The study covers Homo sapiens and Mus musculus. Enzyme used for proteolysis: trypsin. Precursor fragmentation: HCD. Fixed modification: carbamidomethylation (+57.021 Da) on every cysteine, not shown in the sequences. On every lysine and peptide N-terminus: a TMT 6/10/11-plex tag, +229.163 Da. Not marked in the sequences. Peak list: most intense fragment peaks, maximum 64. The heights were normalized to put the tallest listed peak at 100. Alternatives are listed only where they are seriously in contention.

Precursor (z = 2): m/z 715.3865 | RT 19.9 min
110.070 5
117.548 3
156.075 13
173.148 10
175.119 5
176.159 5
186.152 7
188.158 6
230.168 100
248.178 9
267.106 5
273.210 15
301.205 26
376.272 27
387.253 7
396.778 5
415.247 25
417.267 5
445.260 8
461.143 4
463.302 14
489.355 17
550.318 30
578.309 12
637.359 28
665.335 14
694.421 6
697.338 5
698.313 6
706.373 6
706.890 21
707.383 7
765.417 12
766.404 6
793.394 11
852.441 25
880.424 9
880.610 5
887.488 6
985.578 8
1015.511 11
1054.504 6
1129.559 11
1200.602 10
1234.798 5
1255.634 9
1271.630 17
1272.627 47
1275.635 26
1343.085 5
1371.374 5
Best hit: ANYSQSSSK
ID confidence: confident, 99%
Not ruled out: none close
Precursor error: -2.1 ppm | Share of listed intensity explained: 57% | Backbone bonds with an ion: 8 of 8 | Measured neutral mass: 1428.758 Da | Order taken from the database: none
Annotation: {"tag ion": 230.168, "a1": 273.210, "b1": 301.205, "y1": 376.272, "a2": 387.253, "b2": 415.247, "y2": 463.302, "a3": 550.318, "b3": 578.309, "y4": 637.359, "b4": 665.335, "precursor-H2O++": 706.373, "y5": 765.417, "b5": 793.394, "y6": 852.441, "b6": 880.424, "y7": 1015.511, "b8": 1054.504, "y8": 1129.559}